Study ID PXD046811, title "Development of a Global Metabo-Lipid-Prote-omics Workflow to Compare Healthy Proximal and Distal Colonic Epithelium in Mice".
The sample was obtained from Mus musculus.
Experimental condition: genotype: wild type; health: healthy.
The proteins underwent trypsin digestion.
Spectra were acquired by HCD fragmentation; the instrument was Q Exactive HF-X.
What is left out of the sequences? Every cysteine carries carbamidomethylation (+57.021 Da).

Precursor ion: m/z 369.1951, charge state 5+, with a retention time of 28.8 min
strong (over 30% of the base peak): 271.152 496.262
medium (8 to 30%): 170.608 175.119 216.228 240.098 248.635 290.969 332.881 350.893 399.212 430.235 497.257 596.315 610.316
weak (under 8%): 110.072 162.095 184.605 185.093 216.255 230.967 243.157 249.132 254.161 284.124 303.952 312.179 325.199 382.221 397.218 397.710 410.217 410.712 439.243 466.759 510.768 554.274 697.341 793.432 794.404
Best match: RNPADPQRIPSNPSHR
Est. probability: 0.99
Modifications: none
Molecular formula: C76H124N30O24
Monoisotopic mass: 1840.9405 Da
Mass error: -0.7 ppm
Backbone bonds with an ion: 12 of 15
Protein match: EGF-containing fibulin-like extracellular matrix protein 1 (Efemp1, Q8BPB5)
Protein positions: 141-156
Peak assignments:
- 110.072: Imm-H
- 175.119: y1
- 184.605: b3²⁺
- 185.093: internal-PS
- 243.157: a2
- 248.635: y4²⁺
- 271.152: b2
- 284.124: internal-PAD
- 312.179: y2
- 382.221: internal-PQR
- 399.212: y3
- 430.235: y11³⁺
- 439.243: b4
- 496.262: y4
- 554.274: b5
- 596.315: y10²⁺
- 610.316: y5
- 697.341: y6
- 794.404: y7